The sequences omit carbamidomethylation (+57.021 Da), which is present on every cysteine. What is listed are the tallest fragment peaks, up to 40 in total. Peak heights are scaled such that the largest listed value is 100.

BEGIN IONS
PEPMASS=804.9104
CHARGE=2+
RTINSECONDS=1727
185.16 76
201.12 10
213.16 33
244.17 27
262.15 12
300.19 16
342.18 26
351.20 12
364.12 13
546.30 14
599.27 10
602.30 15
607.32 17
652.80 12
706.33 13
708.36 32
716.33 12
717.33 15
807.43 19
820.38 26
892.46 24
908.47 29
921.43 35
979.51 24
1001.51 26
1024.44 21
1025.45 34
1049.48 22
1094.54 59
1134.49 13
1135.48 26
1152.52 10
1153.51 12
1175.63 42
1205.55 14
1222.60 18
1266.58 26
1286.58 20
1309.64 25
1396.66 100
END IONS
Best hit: VISSQDATVTSFQ[+0.9840]PK
Confidence: 95%
Theoretical neutral mass: 1607.8043 Da
Mass error: +1.2 ppm
Explained intensity: 50%
Bonds covered: 10 of 14
From protein: Penicillin-binding protein A (pbpA, A0A0D8FUB7)
Protein's organism: Ferrimicrobium acidiphilum
Stretches of unproven order: V1-I2, S11-Q13, P14-K15
Identified fragments: a2 185.16 | int IS 201.12 | b2 213.16 | y2 244.17 | b3 300.19 | y5 607.32 | y6 708.36 | y7 807.43 | y8 908.47 | y9 979.51 | y10 1094.54 | y11-NH3 1205.55 | y11 1222.60 | y12 1309.64 | y13 1396.66

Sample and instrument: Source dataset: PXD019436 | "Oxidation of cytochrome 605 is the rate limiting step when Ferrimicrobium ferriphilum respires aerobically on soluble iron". Organism(s): Ferrimicrobium acidiphilum DSM 19497. The sample: strain: DSM 19497; material: cells. Enzyme: trypsin. Acquisition: HCD on Orbitrap Fusion.